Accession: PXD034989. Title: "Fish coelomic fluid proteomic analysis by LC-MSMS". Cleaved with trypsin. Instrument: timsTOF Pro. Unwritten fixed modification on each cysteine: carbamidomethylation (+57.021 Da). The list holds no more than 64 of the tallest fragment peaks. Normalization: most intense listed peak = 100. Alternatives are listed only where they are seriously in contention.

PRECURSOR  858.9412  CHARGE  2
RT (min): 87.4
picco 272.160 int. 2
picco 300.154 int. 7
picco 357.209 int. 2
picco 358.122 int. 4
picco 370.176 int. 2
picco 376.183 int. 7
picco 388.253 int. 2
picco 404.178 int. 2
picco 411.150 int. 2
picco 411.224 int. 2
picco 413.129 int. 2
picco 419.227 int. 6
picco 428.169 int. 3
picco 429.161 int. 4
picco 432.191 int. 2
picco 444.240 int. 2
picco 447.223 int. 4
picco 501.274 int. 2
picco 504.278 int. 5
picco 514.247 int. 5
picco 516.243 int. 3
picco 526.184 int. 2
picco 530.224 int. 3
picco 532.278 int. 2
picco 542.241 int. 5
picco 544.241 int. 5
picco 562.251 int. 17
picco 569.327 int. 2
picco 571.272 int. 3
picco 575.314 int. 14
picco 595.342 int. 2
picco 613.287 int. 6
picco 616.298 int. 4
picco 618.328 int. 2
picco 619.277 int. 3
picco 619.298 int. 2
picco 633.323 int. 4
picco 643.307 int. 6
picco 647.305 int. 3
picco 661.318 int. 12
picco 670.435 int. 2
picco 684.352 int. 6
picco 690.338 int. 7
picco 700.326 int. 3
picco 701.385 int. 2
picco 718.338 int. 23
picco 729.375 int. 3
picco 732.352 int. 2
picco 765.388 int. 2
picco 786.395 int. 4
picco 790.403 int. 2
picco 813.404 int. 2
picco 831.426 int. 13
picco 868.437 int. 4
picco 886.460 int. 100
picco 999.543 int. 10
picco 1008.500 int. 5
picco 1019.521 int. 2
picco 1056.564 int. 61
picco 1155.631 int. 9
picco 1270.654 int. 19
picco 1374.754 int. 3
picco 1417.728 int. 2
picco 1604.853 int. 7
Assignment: ADLFDVGLPVDASELR 99%
Modified residues: none
Molecular formula: C76H121N19O26
Precursor mass error: -3.0 ppm
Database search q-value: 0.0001
Stretches of unproven order: A1-L3, P9-V10, S13-R16
Assigned peaks:
a3	272.160
b3	300.154
DLF internal	376.183
a4	419.227
b4	447.223
y4	504.278
b5-H2O	544.241
b5	562.251
y5	575.314
a6	633.323
b6-H2O	643.307
b6	661.318
y6	690.338
b7-H2O	700.326
b7	718.338
b8-H2O	813.404
b8	831.426
y8	886.460
y9	999.543
y10	1056.564
y11	1155.631
y12	1270.654
y13	1417.728